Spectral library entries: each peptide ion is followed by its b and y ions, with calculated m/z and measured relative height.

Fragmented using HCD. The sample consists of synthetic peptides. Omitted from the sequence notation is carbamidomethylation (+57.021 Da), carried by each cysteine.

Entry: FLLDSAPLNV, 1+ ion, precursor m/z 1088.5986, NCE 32
232.129 37 y2
261.160 18 b2
345.213 7 y3
374.244 4 b3
442.266 100 y4
489.271 8 b4
513.303 12 y5
576.303 3 b5
647.340 5 b6

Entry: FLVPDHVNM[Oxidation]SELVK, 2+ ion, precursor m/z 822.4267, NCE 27
147.113 100 y1
246.181 4 y2
261.160 37 b2
359.265 3 y3
360.228 6 b3
536.776 7 y9 2+
575.340 6 y5
594.290 2 y10 2+
642.816 78 y11 2+
692.350 17 y12 2+
699.840 1 b12 2+
709.367 2 b6
808.435 2 b7
836.418 5 y7
935.487 11 y8
1072.546 8 y9
1187.573 1 y10
1284.625 22 y11
1383.694 7 y12
1398.672 3 b12
1497.741 2 b13

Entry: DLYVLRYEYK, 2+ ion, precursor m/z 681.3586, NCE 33
147.113 100 y1
229.118 73 b2
310.176 98 y2
392.182 63 b3
485.771 12 y7 2+
491.250 10 b4
567.303 66 y8 2+
602.282 13 y4
623.845 32 y9 2+
758.383 28 y5
760.435 16 b6
871.467 77 y6
923.499 9 b7
970.536 80 y7
1052.541 86 b8
1133.599 74 y8
1215.604 19 b9

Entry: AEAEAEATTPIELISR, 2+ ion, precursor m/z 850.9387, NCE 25
175.119 2 y1
201.087 29 b2
262.151 11 y2
272.124 38 b3
375.235 8 y3
401.167 33 b4
472.204 25 b5
488.319 8 y4
601.246 25 b6
617.362 6 y5
650.859 1 y12 2+
672.284 22 b7
715.380 1 y13 2+
730.446 2 y6
750.899 4 y14 2+
773.331 10 b8
827.499 100 y7
874.379 7 b9
928.546 60 y8
1029.594 83 y9
1100.631 79 y10
1229.674 50 y11
1300.711 39 y12
1326.642 1 b13
1429.753 7 y13
1500.790 4 y14

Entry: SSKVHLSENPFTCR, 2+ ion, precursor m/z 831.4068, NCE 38
175.119 21 y1
303.166 15 b3
402.235 23 b4
436.197 7 y3
539.294 20 b5
630.793 10 y10 2+
652.378 7 b6
680.318 36 y5
794.361 33 y6
923.404 17 y7
1010.436 100 y8
1123.520 78 y9
1260.579 60 y10
1359.647 7 y11

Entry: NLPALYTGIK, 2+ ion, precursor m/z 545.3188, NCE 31
147.113 4 y1
228.134 13 b2
317.218 3 y3
325.187 2 b3
418.266 9 y4
431.755 74 y8 2+
581.329 12 y5
694.413 21 y6
765.451 20 y7
862.503 100 y8

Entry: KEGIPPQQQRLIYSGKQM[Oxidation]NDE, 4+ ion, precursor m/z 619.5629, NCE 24
148.060 38 y1
258.145 8 b2
263.087 15 y2
263.155 8 b5 2+
375.711 12 b7 2+
388.216 12 b10 3+
425.910 15 b11 3+
428.250 46 b4
462.690 8 y8 2+
463.605 8 b12 3+
517.960 8 b13 3+
525.303 19 b5
546.970 4 b14 3+
581.820 12 b10 2+
638.362 50 b11 2+
683.334 15 y17 3+
694.904 100 b12 2+
700.374 12 b18 3+
738.388 23 b19 3+
750.414 4 b7
776.436 31 b13 2+
776.730 65 b20 3+
783.050 8 y20 3+
799.386 8 y13 2+
837.341 12 y7
863.415 15 y14 2+
924.373 19 y8
1087.436 8 y9